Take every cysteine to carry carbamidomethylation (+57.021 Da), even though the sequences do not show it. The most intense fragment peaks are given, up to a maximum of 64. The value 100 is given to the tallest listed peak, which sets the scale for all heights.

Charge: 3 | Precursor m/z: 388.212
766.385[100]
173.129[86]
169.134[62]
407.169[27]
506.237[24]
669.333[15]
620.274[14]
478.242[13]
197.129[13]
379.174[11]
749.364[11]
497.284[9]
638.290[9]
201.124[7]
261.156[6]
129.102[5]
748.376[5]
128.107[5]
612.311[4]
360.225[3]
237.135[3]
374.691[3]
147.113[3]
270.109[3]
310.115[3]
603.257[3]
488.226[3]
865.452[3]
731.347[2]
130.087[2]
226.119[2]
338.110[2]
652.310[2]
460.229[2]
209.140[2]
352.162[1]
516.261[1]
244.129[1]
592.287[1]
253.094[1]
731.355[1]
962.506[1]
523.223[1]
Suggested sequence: SIPVPGDHVNK [very strong]
Mods: none
Elemental formula: C51H83N15O16
Calculated mass: 1161.6142 Da
Intensity explained: 85%
Bond coverage: 9 of 10
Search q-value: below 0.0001
Observed mass: 1161.614 Da
Assigned peaks: y1-H2O at 129.102, y1-NH3 at 130.087, y1 at 147.113, internal-PV-CO at 169.134, a2 at 173.129, internal-PV at 197.129, b2 at 201.124, internal-HV-CO at 209.140, internal-HV at 237.135, y2-NH3 at 244.129, internal-DH at 253.094, y2 at 261.156, internal-PGD at 270.109, internal-GDH at 310.115, internal-DHV at 352.162, y3 at 360.225, y7-H2O++ at 374.691, internal-PGDH at 407.169, y4 at 497.284, internal-PGDHV at 506.237, y5 at 612.311, y6-NH3 at 652.310, y6 at 669.333, y7-H2O at 748.376, y7-NH3 at 749.364, y7 at 766.385, y8 at 865.452, y9 at 962.506

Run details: Species listed for the study: Spodoptera frugiperda and Trichoplusia ni. Experimental condition: strain: High Five; material: cells; extract: tryptic peptides, high pH reversed-phase prefractionated; method: MaxQuant Andromeda peak list, HCD FTMS. Proteins were digested with trypsin. Processing: isotope clusters collapsed and converted to charge 1; other peaks left as measured.